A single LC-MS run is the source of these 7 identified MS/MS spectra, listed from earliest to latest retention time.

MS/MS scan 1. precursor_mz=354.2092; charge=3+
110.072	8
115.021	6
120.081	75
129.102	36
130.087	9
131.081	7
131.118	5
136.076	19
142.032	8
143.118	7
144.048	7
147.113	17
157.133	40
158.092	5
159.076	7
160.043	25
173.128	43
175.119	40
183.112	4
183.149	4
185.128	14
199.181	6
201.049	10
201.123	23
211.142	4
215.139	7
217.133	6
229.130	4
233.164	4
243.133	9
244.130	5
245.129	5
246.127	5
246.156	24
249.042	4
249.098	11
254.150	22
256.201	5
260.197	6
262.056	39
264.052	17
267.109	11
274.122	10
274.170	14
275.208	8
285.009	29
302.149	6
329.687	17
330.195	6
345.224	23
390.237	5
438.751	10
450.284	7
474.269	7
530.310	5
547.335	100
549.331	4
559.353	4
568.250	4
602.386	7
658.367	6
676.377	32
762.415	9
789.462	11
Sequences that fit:
- IASLEPFKR [secure, 99%]
Peak identities:
- 120.081: immonium F
- 131.081: internal AS-CO
- 157.133: a2
- 158.092: y1-NH3
- 159.076: internal AS
- 173.128: internal SL-CO
- 175.119: y1
- 183.112: internal SL-H2O
- 185.128: b2
- 201.123: internal SL
- 215.139: internal LE-CO
- 217.133: y3-NH3++
- 243.133: internal LE
- 245.129: internal PF
- 254.150: b3-H2O
- 274.170: y4++
- 329.687: y5-H2O++
- 438.751: y7++
- 450.284: y3
- 474.269: y8++
- 530.310: y4-NH3
- 547.335: y4
- 658.367: y5-H2O
- 676.377: y5
- 789.462: y6

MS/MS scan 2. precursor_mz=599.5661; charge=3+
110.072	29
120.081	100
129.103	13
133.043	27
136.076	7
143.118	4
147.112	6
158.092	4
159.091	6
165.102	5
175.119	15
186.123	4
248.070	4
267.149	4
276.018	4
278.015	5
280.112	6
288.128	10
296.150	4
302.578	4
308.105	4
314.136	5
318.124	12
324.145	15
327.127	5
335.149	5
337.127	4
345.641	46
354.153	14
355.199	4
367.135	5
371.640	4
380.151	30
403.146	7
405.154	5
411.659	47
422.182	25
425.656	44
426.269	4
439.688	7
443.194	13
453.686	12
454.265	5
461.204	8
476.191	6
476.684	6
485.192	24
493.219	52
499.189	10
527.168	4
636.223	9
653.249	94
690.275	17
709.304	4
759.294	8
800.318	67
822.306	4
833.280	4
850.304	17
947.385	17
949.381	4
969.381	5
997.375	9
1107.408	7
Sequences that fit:
- HWHNDC[Carbamidomethyl]FFC[Carbamidomethyl]ASC[Carbamidomethyl]R [secure, 99%]
Peak identities:
- 110.072: immonium H
- 120.081: immonium F
- 133.043: immonium C(cam)
- 158.092: y1-NH3
- 159.091: immonium W
- 175.119: y1
- 248.070: internal SC[Carbamidomethyl]
- 280.112: internal C[Carbamidomethyl]F-CO
- 288.128: b4++
- 296.150: a2
- 308.105: internal C[Carbamidomethyl]F
- 318.124: y2-NH3
- 324.145: b2
- 327.127: y5++
- 335.149: y2
- 337.127: b5-NH3++
- 345.641: b5++
- 367.135: internal HND
- 405.154: y3-NH3
- 422.182: y3
- 425.656: b6++
- 443.194: b3-H2O
- 461.204: b3
- 476.191: y4-NH3
- 493.219: y4
- 499.189: b7++
- 527.168: internal HNDC[Carbamidomethyl]
- 636.223: y5-NH3
- 653.249: y5
- 690.275: b5
- 800.318: y6
- 822.306: a6
- 833.280: b6-NH3
- 850.304: b6
- 947.385: y7
- 969.381: a7
- 997.375: b7
- 1107.408: y8

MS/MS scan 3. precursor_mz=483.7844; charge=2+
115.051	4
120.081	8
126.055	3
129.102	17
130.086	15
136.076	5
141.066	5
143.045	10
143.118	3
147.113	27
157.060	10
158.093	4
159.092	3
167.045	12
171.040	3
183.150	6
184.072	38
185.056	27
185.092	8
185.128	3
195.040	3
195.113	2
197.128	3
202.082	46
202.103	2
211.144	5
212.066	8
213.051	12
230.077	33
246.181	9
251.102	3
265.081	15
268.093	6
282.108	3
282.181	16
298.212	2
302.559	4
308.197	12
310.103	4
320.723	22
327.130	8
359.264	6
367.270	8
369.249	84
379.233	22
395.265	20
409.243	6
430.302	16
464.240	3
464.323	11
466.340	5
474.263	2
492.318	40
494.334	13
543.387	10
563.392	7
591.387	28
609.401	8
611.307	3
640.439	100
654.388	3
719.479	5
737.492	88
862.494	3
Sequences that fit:
- NDPPIALVK [secure, 99%]
Peak identities:
- 129.102: y1-H2O
- 130.086: y1-NH3
- 147.113: y1
- 183.150: internal PI-CO
- 185.128: internal IA
- 195.113: internal PP
- 202.082: a2
- 211.144: internal PI
- 212.066: b2-H2O
- 213.051: b2-NH3
- 230.077: b2
- 246.181: y2
- 282.181: internal PIA
- 298.212: internal IAL
- 308.197: internal PPI
- 310.103: b3-NH3
- 320.723: y6++
- 327.130: b3
- 359.264: y3
- 369.249: y7++
- 379.233: internal PPIA
- 395.265: internal PIAL
- 430.302: y4
- 492.318: internal PPIAL
- 494.334: internal PIALV
- 543.387: y5
- 591.387: internal PPIALV
- 640.439: y6
- 737.492: y7

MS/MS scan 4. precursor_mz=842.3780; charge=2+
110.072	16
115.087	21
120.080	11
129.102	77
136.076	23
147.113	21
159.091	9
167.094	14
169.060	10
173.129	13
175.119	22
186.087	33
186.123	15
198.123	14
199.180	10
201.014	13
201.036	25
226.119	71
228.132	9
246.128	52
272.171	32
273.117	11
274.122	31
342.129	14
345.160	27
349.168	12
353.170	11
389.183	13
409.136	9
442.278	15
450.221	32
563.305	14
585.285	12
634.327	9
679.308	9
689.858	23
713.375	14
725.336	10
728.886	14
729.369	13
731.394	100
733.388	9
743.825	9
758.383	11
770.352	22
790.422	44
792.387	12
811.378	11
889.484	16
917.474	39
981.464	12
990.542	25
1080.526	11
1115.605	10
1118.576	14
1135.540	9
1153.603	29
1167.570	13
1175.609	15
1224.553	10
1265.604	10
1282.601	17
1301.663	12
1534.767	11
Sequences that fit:
- ANSEDSYWPALTSDK [secure, 99%]
Peak identities:
- 129.102: y1-H2O
- 136.076: immonium Y
- 147.113: y1
- 159.091: immonium W
- 169.060: b2-NH3
- 186.087: b2
- 273.117: b3
- 349.168: y3
- 450.221: y4
- 563.305: y5
- 585.285: internal PALTSD
- 731.394: y7
- 917.474: y8
- 1080.526: y9
- 1167.570: y10
- 1282.601: y11

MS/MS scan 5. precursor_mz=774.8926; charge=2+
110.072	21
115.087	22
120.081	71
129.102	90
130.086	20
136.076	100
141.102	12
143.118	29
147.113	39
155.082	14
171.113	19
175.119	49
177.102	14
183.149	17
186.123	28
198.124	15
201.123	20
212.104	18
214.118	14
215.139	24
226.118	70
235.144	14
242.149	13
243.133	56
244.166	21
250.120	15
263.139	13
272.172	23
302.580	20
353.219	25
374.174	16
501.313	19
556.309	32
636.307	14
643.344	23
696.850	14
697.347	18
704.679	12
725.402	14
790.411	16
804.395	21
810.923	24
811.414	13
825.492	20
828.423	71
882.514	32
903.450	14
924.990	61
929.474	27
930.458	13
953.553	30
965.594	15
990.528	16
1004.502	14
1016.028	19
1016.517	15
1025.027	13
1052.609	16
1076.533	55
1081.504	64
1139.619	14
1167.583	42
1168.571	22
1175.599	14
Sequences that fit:
- LEMVFTPSSGEPVR [probable, 90%]
Peak identities:
- 120.081: immonium F
- 175.119: y1
- 215.139: a2
- 243.133: b2
- 374.174: b3
- 828.423: y8
- 929.474: y9
- 1076.533: y10
- 1175.599: y11

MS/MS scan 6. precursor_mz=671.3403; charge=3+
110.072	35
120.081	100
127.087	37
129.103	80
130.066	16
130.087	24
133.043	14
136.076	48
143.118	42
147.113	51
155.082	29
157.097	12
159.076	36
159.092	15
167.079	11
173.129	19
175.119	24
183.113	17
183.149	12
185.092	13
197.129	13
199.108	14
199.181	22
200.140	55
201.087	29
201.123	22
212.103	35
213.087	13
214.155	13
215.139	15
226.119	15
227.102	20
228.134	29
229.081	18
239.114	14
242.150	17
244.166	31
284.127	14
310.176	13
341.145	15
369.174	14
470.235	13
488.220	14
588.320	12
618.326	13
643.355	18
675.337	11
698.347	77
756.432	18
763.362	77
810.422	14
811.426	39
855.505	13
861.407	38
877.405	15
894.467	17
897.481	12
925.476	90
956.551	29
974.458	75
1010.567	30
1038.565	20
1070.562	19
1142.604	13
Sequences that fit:
- RPSEIDINLPNPQDFEK [secure, 99%]
Peak identities:
- 120.081: immonium F
- 129.103: y1-H2O
- 130.066: y2-NH3++
- 130.087: y1-NH3
- 147.113: y1
- 341.145: internal PQD
- 470.235: b4
- 698.347: b6
- 763.362: y6
- 811.426: b7
- 877.405: y7
- 897.481: a8
- 925.476: b8
- 974.458: y8
- 1010.567: a9
- 1038.565: b9

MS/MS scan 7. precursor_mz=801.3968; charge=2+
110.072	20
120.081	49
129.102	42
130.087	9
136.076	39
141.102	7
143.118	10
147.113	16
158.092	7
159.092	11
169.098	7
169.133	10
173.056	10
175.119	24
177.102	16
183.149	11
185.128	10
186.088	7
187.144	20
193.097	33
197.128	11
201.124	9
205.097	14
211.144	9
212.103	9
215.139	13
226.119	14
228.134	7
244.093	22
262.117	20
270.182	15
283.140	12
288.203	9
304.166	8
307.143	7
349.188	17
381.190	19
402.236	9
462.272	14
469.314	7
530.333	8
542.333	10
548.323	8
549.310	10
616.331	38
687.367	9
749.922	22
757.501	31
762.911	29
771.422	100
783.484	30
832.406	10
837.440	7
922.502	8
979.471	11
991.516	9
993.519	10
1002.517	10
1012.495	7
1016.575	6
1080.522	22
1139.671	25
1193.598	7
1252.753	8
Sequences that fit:
- GFGFITFTDPASVDK [secure, 99%]
Peak identities:
- 120.081: immonium F
- 129.102: y1-H2O
- 130.087: y1-NH3
- 147.113: y1
- 177.102: a2
- 205.097: b2
- 262.117: b3
- 616.331: y6
- 832.406: y8
- 979.471: y9
- 1080.522: y10
- 1193.598: y11

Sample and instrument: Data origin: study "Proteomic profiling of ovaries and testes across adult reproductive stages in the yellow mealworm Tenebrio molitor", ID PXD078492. The sample was taken from Tenebrio molitor. The study profiles the proteomes of adult yellow mealworm gonads to follow reproductive ageing. Ovaries and testes were taken from one eclosion cohort at 1, 20 and 50 days after eclosion: newly emerged adults, peak oviposition and post-peak. Sample conditions: material: ovary; time: 1 days post-eclosion. The digest was prepared with trypsin. Fragment spectra were generated by HCD and measured on Q Exactive HF.